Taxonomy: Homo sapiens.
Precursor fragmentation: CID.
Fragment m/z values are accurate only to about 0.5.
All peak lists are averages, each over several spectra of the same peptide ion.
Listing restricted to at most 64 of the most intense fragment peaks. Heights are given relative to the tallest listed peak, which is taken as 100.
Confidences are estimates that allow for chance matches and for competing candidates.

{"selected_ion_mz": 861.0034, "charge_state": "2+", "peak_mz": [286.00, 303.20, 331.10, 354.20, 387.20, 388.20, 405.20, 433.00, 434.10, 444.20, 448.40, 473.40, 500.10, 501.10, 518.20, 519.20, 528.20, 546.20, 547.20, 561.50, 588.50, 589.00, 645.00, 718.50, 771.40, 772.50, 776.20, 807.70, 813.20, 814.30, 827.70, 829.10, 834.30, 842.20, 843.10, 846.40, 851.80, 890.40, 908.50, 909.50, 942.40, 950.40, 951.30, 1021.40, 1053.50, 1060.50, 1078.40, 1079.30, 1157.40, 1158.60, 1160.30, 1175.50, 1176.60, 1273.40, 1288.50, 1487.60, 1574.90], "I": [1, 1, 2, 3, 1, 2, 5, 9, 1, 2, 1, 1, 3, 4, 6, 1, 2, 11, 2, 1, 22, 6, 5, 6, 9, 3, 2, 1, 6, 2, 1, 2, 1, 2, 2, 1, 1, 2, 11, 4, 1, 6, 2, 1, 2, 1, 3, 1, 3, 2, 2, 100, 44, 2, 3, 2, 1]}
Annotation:
- 405.20: a4+
- 433.00: b4+
- 434.10: b4+ isotope
- 518.20: a5+
- 546.20: b5+
- 547.20: b5+ isotope
- 588.50: y11++
- 645.00: y12++
- 718.50: y13++
- 771.40: y7+
- 772.50: y7+ isotope
- 813.20: b8+
- 814.30: b8+ isotope
- 908.50: y8+
- 909.50: y8+ isotope
- 950.40: b9+
- 951.30: b9+ isotope
- 1078.40: y10+
- 1079.30: y10+ isotope
- 1157.40: y11-H2O+
- 1175.50: y11+
- 1176.60: y11+ isotope
- 1273.40: b12+
- 1288.50: y12+
Ranked matches:
  GLDFIPGLHPILTLSK (confidence 0.99)
Monoisotopic mass: 1719.9923 Da
Cleavages seen: 7 of 15
Protein: Leptin (LEP, P41159)
Taxon: Homo sapiens